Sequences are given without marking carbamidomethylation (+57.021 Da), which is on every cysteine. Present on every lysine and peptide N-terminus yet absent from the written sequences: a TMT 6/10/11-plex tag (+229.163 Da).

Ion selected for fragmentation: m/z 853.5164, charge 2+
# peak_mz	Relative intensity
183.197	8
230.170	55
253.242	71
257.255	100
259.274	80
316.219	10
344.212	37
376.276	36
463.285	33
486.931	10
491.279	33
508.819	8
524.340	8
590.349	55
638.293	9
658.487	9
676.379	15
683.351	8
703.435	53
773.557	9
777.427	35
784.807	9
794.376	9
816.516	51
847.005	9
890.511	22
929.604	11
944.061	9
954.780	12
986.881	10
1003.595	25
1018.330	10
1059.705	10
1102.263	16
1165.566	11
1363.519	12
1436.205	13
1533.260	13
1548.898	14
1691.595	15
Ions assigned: {"y(1)": 376.276, "y(4)": 676.379, "y(5)": 777.427, "y(6)": 890.511, "y(7)": 1003.595, "b(1)": 344.212, "b(2)": 491.279, "b(3)": 590.349, "b(4)": 703.435, "b(5)": 816.516, "b(6)": 929.604, "a(1)": 316.219, "a(2)": 463.285, "intact tag": 230.170}
Peptide call: NFVLLLTGQDK (0.99)
Mods: only the fixed ones | Monoisotopic mass: 1705.0180 Da | Mass error: +0.1 ppm | Explained intensity: 49% | Protein: Collagen, type VI, alpha (MGAL_10B022863, A0A8B6H779) | Position in protein: 5242-5252 | Species: Mytilus galloprovincialis | Neutral mass: 1705.018 Da

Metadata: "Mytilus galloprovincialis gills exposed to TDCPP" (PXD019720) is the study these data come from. The sample is from Mytilus galloprovincialis. Recorded for this sample: run type: fraction series; material: gills; mixed conditions: control, solvent control (acetone) and TDCPP 10 µg/L at 7 and 28 days; extract: high pH reversed-phase peptide fraction; fraction: fraction 8. Enzyme used for proteolysis: trypsin. Acquired on LTQ Orbitrap Elite.